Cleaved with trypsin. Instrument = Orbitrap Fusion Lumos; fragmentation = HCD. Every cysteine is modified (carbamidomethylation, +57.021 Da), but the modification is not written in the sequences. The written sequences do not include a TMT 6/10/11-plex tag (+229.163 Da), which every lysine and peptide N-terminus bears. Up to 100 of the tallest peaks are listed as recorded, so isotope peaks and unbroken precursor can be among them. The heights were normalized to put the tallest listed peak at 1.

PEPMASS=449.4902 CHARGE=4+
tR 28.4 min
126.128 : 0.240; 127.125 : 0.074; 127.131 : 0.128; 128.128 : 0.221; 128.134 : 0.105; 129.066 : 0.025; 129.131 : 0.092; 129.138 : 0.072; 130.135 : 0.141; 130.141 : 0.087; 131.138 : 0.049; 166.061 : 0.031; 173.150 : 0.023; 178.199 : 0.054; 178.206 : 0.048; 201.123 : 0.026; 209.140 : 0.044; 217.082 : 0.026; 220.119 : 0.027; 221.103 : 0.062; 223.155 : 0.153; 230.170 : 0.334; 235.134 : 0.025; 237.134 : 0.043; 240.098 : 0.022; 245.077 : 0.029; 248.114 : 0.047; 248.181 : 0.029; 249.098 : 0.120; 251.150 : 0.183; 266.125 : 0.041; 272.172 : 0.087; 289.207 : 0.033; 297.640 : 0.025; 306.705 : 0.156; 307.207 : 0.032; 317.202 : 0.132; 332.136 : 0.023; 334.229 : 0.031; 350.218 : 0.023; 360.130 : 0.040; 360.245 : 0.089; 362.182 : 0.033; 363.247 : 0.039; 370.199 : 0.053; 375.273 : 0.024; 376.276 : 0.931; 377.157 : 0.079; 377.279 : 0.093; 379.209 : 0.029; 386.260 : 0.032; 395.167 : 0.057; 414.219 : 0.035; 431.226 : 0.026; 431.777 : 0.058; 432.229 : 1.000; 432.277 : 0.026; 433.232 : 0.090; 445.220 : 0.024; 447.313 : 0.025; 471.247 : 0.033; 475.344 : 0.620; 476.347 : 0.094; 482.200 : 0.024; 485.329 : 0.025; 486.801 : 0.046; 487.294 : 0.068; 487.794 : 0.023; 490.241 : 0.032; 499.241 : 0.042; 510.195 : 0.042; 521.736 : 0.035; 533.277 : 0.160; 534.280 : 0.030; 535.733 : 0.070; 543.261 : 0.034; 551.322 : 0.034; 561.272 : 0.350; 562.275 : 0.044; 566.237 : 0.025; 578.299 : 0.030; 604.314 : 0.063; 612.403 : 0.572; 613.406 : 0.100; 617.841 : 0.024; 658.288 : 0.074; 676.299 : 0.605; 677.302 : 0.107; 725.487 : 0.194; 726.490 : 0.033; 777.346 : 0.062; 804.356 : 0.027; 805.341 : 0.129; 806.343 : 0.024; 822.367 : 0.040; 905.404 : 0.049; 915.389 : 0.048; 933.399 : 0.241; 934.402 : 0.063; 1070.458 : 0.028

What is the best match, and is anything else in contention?
SDEDEQHLHVK
Reliability: confident, 99%

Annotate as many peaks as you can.
126.128,tag reporter
127.125,tag reporter
127.131,tag reporter
128.128,tag reporter
128.134,tag reporter
129.131,tag reporter
129.138,tag reporter
130.135,tag reporter
130.141,tag reporter
131.138,tag reporter
209.140,HV-28 internal
217.082,DE-28 internal
223.155,HL-28 internal
230.170,intact tag
237.134,HV internal
245.077,DE internal
251.150,HL internal
266.125,QH internal
289.207,a1
306.705,y3^2+
307.207,y3^2+ isotope
317.202,b1
350.218,LHV internal
363.247,y4^2+
376.276,y1
377.157,EQH-18 internal
377.279,y1 isotope
379.209,QHL internal
395.167,EQH internal
414.219,b2-18
431.777,y5^2+
432.229,b2
432.277,y5^2+ isotope
433.232,b2 isotope
475.344,y2
476.347,y2 isotope
487.294,y6-17^2+
487.794,y6-17^2+ isotope
510.195,DEQH internal
533.277,a3
534.280,a3 isotope
535.733,b7^2+
543.261,b3-18
551.322,y7-18^2+
561.272,b3
562.275,b3 isotope
612.403,y3
613.406,y3 isotope
617.841,y8^2+
658.288,b4-18
676.299,b4
677.302,b4 isotope
725.487,y4
726.490,y4 isotope
777.346,a5
805.341,b5
806.343,b5 isotope
905.404,a6
915.389,b6-18
933.399,b6
934.402,b6 isotope
1070.458,b7

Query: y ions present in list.
y1, y2, y3, y4, y5 and y8.